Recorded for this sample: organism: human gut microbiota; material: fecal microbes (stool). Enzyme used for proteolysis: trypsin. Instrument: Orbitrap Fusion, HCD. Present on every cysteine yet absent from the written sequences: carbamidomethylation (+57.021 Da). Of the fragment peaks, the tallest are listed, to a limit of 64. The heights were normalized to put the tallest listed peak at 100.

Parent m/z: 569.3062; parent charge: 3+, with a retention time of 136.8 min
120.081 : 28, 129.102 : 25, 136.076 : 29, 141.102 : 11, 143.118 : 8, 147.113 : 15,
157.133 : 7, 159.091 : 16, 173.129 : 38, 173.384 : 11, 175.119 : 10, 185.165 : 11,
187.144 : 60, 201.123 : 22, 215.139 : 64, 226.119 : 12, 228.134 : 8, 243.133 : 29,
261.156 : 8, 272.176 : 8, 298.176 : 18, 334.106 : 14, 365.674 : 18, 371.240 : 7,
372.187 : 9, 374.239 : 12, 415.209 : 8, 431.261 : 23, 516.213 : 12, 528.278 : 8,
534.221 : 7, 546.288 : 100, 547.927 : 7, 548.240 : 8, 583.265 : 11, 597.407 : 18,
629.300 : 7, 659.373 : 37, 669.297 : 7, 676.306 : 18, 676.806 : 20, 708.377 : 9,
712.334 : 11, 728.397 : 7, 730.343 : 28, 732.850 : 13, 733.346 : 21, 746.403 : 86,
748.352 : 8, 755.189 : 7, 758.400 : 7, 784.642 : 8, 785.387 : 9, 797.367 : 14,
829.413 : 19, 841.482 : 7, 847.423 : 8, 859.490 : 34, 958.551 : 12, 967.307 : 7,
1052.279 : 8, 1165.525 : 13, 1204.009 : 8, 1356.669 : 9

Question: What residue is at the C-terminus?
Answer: Lysine (K).

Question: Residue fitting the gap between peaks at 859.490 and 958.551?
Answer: Peak-to-peak difference 99.061; matches valine (V), residue mass 99.068.

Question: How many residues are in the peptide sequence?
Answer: It contains 17 residues.

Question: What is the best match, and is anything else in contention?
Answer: TLGEM(+15.99)VTVLSIDGGGIK (firm)

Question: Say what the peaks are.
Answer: 129.102 [y1-H2O], 147.113 [y1], 173.129 [internal-VT-CO], 187.144 [a2], 201.123 [internal-VT], 215.139 [b2], 228.134 [internal-GGI], 334.106 [internal-GEM(+15.99)], 374.239 [y4], 431.261 [y5], 528.278 [y6-H2O], 546.288 [y6], 548.240 [b5], 629.300 [b6-H2O], 659.373 [y7], 728.397 [y8-H2O], 730.343 [b7-H2O], 746.403 [y8], 748.352 [b7], 829.413 [b8-H2O], 841.482 [y9-H2O], 847.423 [b8], 859.490 [y9], 958.551 [y10]

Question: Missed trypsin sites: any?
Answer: Zero.

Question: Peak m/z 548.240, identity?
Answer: What appears at m/z 548.240 is b5, namely the first 5 residues (TLGEM), charge 1+.

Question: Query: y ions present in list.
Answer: y1, y4, y5, y6, y7, y8, y9 and y10.